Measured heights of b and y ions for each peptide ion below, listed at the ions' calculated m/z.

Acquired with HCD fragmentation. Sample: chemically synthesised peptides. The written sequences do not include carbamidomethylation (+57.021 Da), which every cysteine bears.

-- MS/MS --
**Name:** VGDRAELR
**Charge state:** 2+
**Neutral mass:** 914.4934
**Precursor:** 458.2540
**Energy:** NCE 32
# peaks
157.097;5.0[b2] 175.119;28.0[y1] 288.203;51.0[y2] 322.696;37.0[y5²⁺] 371.198;9.0[b7²⁺]
380.209;100.0[y6²⁺] 408.720;9.0[y7²⁺] 417.246;2.0[y3] 428.225;5.0[b4] 488.283;12.0[y4]
628.305;37.0[b6] 741.389;9.0[b7] 759.411;7.0[y6]

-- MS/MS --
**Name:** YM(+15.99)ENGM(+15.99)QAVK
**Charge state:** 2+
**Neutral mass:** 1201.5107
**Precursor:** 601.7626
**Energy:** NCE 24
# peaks
147.113;21.0[y1] 246.181;10.0[y2] 311.106;53.0[b2] 317.218;7.0[y3] 440.149;15.0[b3]
445.277;5.0[y4] 446.713;1.0[y8²⁺] 520.231;32.0[y9²⁺] 554.192;7.0[b4] 592.312;2.0[y5]
611.213;1.0[b5] 649.334;17.0[y6] 758.248;2.0[b6] 763.377;26.0[y7] 886.307;3.0[b7]
892.419;100.0[y8] 957.344;5.0[b8] 1056.412;11.0[b9]

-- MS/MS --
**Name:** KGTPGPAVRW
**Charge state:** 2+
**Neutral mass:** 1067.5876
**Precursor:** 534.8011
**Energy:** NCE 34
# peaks
186.124;15.0[b2] 205.097;1.0[y1] 287.171;21.0[b3] 314.682;6.0[y5²⁺] 343.193;2.0[y6²⁺]
361.198;2.0[y2] 391.719;19.0[y7²⁺] 432.756;8.0[b9²⁺] 442.243;10.0[y8²⁺] 460.267;2.0[y3]
531.304;2.0[y4] 628.357;14.0[y5] 685.378;19.0[y6] 708.404;1.0[b8] 782.431;100.0[y7]
883.478;8.0[y8] 940.500;33.0[y9]

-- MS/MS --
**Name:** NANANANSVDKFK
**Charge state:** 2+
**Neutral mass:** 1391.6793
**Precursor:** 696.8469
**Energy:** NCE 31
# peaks
147.113;23.0[y1] 186.087;100.0[b2] 294.181;38.0[y2] 300.130;54.0[b3] 371.167;48.0[b4]
422.276;33.0[y3] 454.745;2.0[y8²⁺] 485.210;9.0[b5] 511.767;12.0[y9²⁺] 537.303;23.0[y4]
547.285;15.0[y10²⁺] 556.247;14.0[b6] 604.307;63.0[y11²⁺] 636.372;6.0[y5] 639.826;31.0[y12²⁺]
723.404;23.0[y6] 757.322;2.0[b8] 837.446;47.0[y7] 856.391;2.0[b9] 908.484;53.0[y8]
971.418;4.0[b10] 1022.527;90.0[y9] 1093.564;62.0[y10] 1207.607;52.0[y11] 1246.581;7.0[b12]

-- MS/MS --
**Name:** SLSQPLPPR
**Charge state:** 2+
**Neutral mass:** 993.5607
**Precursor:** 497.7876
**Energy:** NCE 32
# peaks
175.119;4.0[y1] 201.123;22.0[b2] 272.172;2.0[y2] 288.155;4.0[b3] 290.184;8.0[y5²⁺]
369.224;26.0[y3] 416.214;1.0[b4] 482.309;4.0[y4] 579.361;100.0[y5] 707.420;4.0[y6]
794.452;23.0[y7]

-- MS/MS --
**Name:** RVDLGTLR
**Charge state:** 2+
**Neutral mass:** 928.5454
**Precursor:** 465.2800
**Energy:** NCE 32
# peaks
175.119;100.0[y1] 256.177;4.0[b2] 288.203;7.0[y2] 321.682;2.0[b6²⁺] 371.204;77.0[b3]
389.251;2.0[y3] 446.272;11.0[y4] 484.288;9.0[b4] 541.309;18.0[b5] 559.356;98.0[y5]
642.357;51.0[b6] 674.383;34.0[y6] 755.441;26.0[b7] 773.452;37.0[y7]

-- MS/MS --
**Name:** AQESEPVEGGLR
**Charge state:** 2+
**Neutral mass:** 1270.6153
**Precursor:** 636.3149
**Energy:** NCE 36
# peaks
175.119;9.0[y1] 200.103;37.0[b2] 329.146;8.0[b3] 345.224;3.0[y3] 364.208;5.0[y7²⁺]
402.246;21.0[y4] 416.178;1.0[b4] 531.289;9.0[y5] 630.357;4.0[y6] 727.410;100.0[y7]
856.452;12.0[y8] 943.484;39.0[y9] 1072.527;48.0[y10]

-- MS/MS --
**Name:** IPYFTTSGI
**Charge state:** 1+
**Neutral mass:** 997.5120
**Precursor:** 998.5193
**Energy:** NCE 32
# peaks
132.102;5.0[y1] 189.123;12.0[y2] 211.144;95.0[b2] 276.155;23.0[y3] 374.207;100.0[b3]
377.203;26.0[y4] 478.251;19.0[y5] 521.276;80.0[b4] 622.324;49.0[b5] 625.319;24.0[y6]
723.371;13.0[b6] 788.383;5.0[y7] 810.403;10.0[b7] 867.425;28.0[b8] 885.435;71.0[y8]